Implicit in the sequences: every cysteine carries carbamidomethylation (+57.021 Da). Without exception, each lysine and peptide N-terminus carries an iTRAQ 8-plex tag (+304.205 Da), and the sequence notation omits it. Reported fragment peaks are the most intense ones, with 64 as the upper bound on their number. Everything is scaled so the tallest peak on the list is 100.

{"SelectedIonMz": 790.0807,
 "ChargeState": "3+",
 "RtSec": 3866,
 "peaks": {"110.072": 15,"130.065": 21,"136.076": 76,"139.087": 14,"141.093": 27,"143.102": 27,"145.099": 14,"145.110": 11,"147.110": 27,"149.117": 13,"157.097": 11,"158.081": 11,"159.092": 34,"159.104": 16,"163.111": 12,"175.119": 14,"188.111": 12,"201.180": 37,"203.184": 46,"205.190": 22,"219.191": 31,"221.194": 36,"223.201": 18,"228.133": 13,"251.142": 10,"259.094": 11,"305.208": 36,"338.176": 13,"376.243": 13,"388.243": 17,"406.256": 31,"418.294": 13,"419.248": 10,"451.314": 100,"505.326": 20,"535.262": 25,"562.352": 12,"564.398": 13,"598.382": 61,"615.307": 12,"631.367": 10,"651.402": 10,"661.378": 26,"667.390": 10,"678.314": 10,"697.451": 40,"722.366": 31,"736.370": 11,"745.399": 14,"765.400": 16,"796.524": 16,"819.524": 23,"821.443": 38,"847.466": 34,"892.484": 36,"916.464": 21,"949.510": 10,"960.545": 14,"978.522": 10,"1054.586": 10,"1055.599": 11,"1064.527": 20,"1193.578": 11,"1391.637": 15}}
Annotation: y1 +K = 451.314 | y2 +F = 598.382 | y3 +V = 697.451 | y4 +V = 796.524 | b1 +T = 406.256 | b2 +V = 505.326 | b3 +G = 562.352 | b4 +C = 722.366 | b5 +V = 821.443 | b6 +A = 892.484 | b7 +G = 949.510 | b8 +D = 1064.527 | b9 +E = 1193.578 | y11-H2O(2+) = 765.400 | b11-H2O = 1391.637 | int(VAG) = 228.133 | Imm-Y = 136.076
Sequences that fit:
1. TVGCVAGDEESYVVFK, probability 0.99
Molecular formula: C91[13C]14H166N24[15N]2O33S; Calculated monoisotopic mass: 2367.2242 Da; Error: -1.6 ppm; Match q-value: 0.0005; Organism: Sus scrofa; Precursor neutral mass: 2367.220 Da

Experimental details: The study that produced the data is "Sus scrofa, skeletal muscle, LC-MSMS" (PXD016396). Species: Sus scrofa domesticus. Sample details: run type: fraction series; strain: Duroc x Landrace x Large White crossbred; material: longissimus dorsi skeletal muscle; multiplexed diets: control (1.31% lysine), lysine deficiency (0.83% lysine), lysine rescue, pooled reference; fraction: 10. Protease for the digest: trypsin. Fragmentation by HCD; spectra measured on Orbitrap Fusion.